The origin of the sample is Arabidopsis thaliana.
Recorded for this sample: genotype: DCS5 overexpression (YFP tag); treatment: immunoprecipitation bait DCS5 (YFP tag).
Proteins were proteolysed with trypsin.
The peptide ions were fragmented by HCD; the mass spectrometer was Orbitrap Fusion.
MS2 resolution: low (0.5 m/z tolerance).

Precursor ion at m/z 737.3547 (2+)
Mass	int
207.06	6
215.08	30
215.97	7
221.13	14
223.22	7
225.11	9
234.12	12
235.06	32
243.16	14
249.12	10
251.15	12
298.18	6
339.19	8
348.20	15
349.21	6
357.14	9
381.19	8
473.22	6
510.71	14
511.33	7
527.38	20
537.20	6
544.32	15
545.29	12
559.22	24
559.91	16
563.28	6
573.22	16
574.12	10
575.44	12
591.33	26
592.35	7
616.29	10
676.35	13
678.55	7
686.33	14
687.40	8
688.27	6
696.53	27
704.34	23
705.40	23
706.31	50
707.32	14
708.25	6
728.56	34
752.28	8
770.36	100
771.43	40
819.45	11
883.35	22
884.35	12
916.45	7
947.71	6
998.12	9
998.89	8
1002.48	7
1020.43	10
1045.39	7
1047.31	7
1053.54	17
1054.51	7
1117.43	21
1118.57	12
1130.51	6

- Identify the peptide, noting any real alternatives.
  EINPHIPEYM(+15.99)SK (prob. 0.99)

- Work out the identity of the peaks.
  - 770.36: y6+
- 771.43: y6+ 13C
- 728.56: precursor-H2O++
- 215.08: a2+
- 591.33: b5+
- 559.22: y9++
- 704.34: b6+
- 883.35: y7+
- 1117.43: y9+
- 573.22: b5-H2O+
- 544.32: y4+
- 243.16: b2+
- 510.71: y8++
- 686.33: b6-H2O+
- 676.35: a6+
- 884.35: y7+ 13C
- 234.12: y2+
- 1118.57: y9+ 13C
- 1020.43: y8+
- 616.29: y10++
- 357.14: b3+
- 225.11: b2-H2O+
- 381.19: y3+
- 339.19: b3-H2O+
- 592.35: b5+ 13C
- 1002.48: y8-H2O+
- 563.28: a5+